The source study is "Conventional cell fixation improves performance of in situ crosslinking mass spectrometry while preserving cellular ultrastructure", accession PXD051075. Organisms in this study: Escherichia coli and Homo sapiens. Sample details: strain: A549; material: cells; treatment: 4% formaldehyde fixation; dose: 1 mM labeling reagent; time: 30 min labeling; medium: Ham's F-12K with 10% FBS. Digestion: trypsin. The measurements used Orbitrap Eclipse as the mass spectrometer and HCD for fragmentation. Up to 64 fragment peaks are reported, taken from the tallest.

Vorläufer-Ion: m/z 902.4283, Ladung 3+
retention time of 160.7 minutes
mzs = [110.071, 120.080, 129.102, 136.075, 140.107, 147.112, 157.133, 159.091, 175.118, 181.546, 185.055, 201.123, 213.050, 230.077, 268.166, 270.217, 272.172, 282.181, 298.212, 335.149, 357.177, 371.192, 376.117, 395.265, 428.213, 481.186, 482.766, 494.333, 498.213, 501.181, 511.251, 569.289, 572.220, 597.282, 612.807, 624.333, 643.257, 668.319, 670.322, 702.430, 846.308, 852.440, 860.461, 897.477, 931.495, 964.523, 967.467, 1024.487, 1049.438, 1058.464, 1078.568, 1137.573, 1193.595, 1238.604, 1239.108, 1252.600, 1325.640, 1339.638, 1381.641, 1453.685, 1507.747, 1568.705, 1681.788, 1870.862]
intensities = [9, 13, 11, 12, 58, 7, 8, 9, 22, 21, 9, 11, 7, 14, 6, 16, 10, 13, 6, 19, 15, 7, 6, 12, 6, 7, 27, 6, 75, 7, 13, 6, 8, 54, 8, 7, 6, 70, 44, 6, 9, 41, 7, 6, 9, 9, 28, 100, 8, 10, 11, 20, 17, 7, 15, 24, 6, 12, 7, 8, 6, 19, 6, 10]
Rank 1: DNPK(+56.03)IVHAFDMEDLGDK(+56.03)AVYC(+57.02)R
Confidence in the match: highly likely
Could also be: none close
Mods: propionylation on K4, propionylation on K17 and carbamidomethylation on C21
Chemical formula: C118H181N31O38S2
Calculated mass: 2704.2625 Da
Bond coverage: 18 of 21
Protein: CDGSH iron-sulfur domain-containing protein 1 (CISD1, Q9NZ45)
Position in protein: 52-73
Taxon: Homo sapiens
Peaks accounted for: 110.071 imm H | 120.080 imm F | 136.075 imm Y | 175.118 y1 | 213.050 b2-NH3 | 230.077 b2 | 270.217 K(+56.03)I-CO internal | 282.181 PK(+56.03) internal | 298.212 K(+56.03)I internal | 335.149 y2 | 357.177 GDK(+56.03) internal | 371.192 DK(+56.03)A internal | 376.117 DME internal | 395.265 PK(+56.03)I internal | 428.213 GDK(+56.03)A internal | 481.186 y3-NH3 | 494.333 PK(+56.03)IV internal | 498.213 y3 | 511.251 b4 | 569.289 y9^2+ | 597.282 y4 | 624.333 b5 | 668.319 y5 | 702.430 PK(+56.03)IVHA internal | 852.440 y6 | 860.461 b7 | 931.495 b8 | 967.467 y7 | 1024.487 y8 | 1078.568 b9 | 1137.573 y9 | 1193.595 b10 | 1238.604 y20^2+ | 1239.108 y20^2+ 13C | 1252.600 y10 | 1381.641 y11 | 1453.685 b12 | 1568.705 b13 | 1681.788 b14